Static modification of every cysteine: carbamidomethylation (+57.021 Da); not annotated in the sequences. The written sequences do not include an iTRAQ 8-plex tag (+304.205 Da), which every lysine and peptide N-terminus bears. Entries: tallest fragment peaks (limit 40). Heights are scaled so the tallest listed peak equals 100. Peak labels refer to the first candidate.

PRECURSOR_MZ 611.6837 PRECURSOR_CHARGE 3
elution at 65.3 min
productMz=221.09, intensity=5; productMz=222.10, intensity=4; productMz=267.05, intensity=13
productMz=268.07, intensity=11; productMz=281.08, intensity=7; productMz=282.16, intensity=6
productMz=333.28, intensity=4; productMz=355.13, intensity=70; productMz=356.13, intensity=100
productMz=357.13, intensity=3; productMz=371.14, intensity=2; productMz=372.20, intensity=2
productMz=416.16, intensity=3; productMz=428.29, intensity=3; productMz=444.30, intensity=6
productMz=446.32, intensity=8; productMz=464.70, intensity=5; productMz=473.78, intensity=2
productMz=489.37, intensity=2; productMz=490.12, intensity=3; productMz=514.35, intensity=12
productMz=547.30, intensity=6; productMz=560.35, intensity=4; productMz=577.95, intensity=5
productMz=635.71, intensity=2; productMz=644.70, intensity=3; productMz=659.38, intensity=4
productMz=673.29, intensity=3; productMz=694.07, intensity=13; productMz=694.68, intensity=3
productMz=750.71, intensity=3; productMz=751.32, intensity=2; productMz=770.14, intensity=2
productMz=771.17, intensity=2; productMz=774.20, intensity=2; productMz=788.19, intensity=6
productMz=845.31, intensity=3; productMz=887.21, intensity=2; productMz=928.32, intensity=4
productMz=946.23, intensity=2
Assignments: 333.28 y3 +ASR, 446.32 y4 +L, 673.29 y6 +QV, 444.30 y8²⁺ +VN[Deamidated], 489.37 b2 +LA, 560.35 b3 +A, 659.38 b4 +V, 694.07 b11²⁺, 428.29 y4-H2O, 514.35 b8-H2O²⁺
First choice: LAAVDATVN[Deamidated]QVLASR, 85%
Formula: C72[13C]7H137N22[15N]O26
Intensity explained: 17%
Source protein: Protein disulfide-isomerase A6 (Pdia6, Q63081)
Location: 217-231
Observed mass: 1832.029 Da
Residues the ladder does not order: L1-A2, D5-T7, V8-N9, Q10-V11, A13-R15

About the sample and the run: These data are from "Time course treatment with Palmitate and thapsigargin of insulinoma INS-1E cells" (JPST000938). The sample was taken from Rattus rattus. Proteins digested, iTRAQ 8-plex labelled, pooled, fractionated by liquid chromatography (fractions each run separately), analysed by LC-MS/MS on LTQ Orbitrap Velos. Sample details: material: INS-1E insulinoma cells; strain: INS-1E. Protein digestion was performed with trypsin. Spectra from LTQ Orbitrap Velos, fragmentation method CID. Fragment m/z values are accurate only to about 0.5.